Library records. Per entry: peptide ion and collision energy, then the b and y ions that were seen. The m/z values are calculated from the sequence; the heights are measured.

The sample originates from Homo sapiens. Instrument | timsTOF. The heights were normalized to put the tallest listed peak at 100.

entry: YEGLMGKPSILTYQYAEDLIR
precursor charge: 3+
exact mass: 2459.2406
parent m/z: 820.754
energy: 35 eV
293.1132 : 24% "b2+"
350.1347 : 39% "b3+"
401.2871 : 29% "y3+"
463.2187 : 27% "b4+"
504.2614 : 40% "y8++"
516.3140 : 12% "y4+"
538.7759 : 38% "b10++"
585.7931 : 49% "y9++"
594.2592 : 76% "b5+"
595.3179 : 34% "b11++"
636.3170 : 56% "y10++"
645.3566 : 36% "y5+"
651.2807 : 37% "b6+"
716.3937 : 100% "y6+"
727.3734 : 45% "b13++"
779.3756 : 38% "b7+"
791.4027 : 41% "b14++"
841.4434 : 36% "y14++"
879.4570 : 22% "y7+"
934.0016 : 69% "y16++"
999.5219 : 15% "y17++"
1007.5156 : 32% "y8+"
1076.5444 : 41% "b10+"
1084.5746 : 47% "y19++"
1170.5790 : 17% "y9+"
1189.6285 : 29% "b11+"
1271.6266 : 17% "y10+"
1290.6763 : 5% "b12+"
1453.7396 : 31% "b13+"

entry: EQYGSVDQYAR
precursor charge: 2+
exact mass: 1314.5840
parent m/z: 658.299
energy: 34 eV
409.2194 : 46% "y3+"
421.1718 : 33% "b3+"
537.2780 : 34% "y4+"
565.2253 : 23% "b5+"
652.3049 : 37% "y5+"
664.2937 : 33% "b6+"
751.3734 : 50% "y6+"
838.4053 : 24% "y7+"
895.4268 : 100% "y8+"
1058.4901 : 39% "y9+"

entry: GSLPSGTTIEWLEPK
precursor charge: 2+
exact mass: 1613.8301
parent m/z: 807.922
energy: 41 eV
258.1448 : 52% "b3+"
355.1976 : 43% "b4+"
373.2082 : 71% "y3+"
486.2922 : 92% "y4+"
672.3715 : 73% "y5+"
701.3464 : 53% "b8+"
801.4141 : 100% "y6+"
914.4982 : 89% "y7+"
1015.5459 : 89% "y8+"
1116.5935 : 73% "y9+"
1173.6150 : 74% "y10+"
1357.6998 : 39% "y12+"

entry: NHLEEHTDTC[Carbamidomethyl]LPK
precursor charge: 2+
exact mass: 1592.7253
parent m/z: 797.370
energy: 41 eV
244.1656 : 44% "y2+"
252.1091 : 51% "b2+"
365.1932 : 68% "b3+"
494.2358 : 64% "b4+"
623.2784 : 100% "b5+"
733.3549 : 51% "y6+"
834.4026 : 7% "y7+"
861.3849 : 26% "b7+"
971.4615 : 30% "y8+"
976.4119 : 52% "b8+"
1077.4596 : 57% "b9+"
1100.5040 : 27% "y9+"
1342.6307 : 45% "y11+"